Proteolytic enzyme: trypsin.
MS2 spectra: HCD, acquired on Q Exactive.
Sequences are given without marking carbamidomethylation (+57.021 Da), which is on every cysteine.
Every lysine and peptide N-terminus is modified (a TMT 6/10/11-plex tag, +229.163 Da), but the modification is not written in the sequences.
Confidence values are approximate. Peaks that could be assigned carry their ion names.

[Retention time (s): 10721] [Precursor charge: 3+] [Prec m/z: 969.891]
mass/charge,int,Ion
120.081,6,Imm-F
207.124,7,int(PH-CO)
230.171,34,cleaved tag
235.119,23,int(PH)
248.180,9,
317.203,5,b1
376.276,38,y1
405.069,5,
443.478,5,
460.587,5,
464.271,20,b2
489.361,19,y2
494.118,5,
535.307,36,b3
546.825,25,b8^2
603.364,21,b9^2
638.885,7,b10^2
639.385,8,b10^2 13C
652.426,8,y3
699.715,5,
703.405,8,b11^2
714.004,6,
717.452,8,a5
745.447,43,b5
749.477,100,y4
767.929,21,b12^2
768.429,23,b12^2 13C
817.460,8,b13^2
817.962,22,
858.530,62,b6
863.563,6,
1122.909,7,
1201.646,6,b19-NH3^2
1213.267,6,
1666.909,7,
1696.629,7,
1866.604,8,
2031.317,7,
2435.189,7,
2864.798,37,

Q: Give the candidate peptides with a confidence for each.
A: SFAPILPHLAEEVFQHIPYIK
How sure: 99%
Competing matches: none

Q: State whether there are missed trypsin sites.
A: Count: 0.

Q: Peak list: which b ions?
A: b1, b2, b3, b5, b6, b8, b9, b10, b11, b12 and b13.

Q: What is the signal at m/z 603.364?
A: The peak at m/z 603.364 belongs to b9^2, i.e. the first 9 residues (SFAPILPHL), charge 2+.

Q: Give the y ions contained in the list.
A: y1, y2, y3 and y4.